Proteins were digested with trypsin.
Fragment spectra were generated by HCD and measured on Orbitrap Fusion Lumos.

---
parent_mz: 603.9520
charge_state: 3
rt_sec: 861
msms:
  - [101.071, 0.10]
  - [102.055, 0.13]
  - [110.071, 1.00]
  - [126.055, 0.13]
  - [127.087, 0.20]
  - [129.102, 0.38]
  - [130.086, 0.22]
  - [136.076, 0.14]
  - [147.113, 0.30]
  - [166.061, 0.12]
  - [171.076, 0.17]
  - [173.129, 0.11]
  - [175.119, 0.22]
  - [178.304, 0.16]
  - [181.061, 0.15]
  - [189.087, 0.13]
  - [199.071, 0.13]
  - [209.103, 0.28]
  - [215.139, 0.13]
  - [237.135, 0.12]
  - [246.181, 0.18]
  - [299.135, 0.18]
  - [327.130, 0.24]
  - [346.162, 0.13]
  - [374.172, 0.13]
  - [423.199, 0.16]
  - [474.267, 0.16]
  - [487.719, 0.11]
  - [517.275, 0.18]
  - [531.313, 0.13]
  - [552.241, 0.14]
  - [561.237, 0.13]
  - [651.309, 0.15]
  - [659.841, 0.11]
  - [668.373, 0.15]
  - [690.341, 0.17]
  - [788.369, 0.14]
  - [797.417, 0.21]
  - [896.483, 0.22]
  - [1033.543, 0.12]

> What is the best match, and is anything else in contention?
ESGAM[Oxidation]ADVHVEHGEVVK (0.99)

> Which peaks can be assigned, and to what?
110.071 (immonium H); 129.102 (y1-H2O); 147.113 (y1); 327.130 (b4-H2O); 896.483 (y8); 130.086 (y1-NH3); 797.417 (y7); 246.181 (y2); 517.275 (y9++); 423.199 (int ADVH); 668.373 (y6); 531.313 (y5); 189.087 (a2); 102.055 (a1); 199.071 (b2-H2O); 237.135 (int VH); 1033.543 (y9); 659.841 (y12++); 173.129 (y3++)

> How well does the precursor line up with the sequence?
Error -1.2 ppm vs. calculated m/z 603.9527.

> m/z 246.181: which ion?
m/z 246.181, ion y2, the last 2 residues (VK), charge 1+.